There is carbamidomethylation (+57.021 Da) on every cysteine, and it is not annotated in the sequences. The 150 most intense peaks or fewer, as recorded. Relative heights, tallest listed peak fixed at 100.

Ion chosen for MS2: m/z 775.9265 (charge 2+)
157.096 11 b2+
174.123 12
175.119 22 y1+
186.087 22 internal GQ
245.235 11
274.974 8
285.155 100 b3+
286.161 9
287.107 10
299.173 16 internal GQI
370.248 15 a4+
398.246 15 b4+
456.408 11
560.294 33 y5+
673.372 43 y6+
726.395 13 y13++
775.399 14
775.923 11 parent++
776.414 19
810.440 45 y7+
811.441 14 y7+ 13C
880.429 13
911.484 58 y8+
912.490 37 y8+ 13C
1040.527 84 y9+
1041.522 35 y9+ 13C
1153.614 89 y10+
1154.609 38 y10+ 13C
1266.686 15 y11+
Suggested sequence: VGQILETHLGWAAR (almost certain, 99%)
Formula: C70H111N21O19
Error: +1.2 ppm
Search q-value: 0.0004
Observed mass: 1549.838 Da
Peptide ends: one end was not made by the enzyme
Residues the ladder does not order: G10-A13

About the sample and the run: Sample from Cupriavidus metallidurans CH34. Experimental condition: medium: Tris-buffered mineral salt medium with sodium gluconate. Peptides were produced with trypsin as the protease. Spectra were recorded on Orbitrap Exploris 480 using HCD fragmentation.